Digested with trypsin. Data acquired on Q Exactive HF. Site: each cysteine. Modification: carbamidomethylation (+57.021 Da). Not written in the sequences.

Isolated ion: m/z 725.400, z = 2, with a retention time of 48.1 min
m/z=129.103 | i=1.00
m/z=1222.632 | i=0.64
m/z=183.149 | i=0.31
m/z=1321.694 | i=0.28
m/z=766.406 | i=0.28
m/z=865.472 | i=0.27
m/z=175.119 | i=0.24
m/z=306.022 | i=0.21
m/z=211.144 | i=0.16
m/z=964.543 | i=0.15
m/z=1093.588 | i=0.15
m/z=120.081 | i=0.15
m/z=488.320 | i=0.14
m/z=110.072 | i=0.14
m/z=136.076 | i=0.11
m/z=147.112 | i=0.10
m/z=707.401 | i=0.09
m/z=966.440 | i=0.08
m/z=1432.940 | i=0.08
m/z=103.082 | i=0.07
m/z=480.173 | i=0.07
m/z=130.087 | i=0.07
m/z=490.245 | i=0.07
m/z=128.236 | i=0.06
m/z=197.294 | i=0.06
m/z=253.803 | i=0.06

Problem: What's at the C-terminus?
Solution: Arginine, R.

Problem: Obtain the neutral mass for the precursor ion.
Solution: 1448.785 Da. Working: subtract the proton mass 1.00728 from the m/z, then multiply by 2.

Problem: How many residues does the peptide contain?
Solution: Peptide length = 12 residues.

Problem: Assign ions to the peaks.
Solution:
imm Y: 136.076
y1: 175.119
b2-NH3: 211.144
y4: 488.320
y6: 766.406
y7: 865.472
y8: 964.543
y9: 1093.588
y10: 1222.632
y11: 1321.694

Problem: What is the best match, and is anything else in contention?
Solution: KVEEVVYDLSIR
Est. probability: 0.99

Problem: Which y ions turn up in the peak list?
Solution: y1, y4, y6, y7, y8, y9, y10 and y11.

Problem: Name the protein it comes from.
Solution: Translin (TSN, Q15631), residues 204 to 215.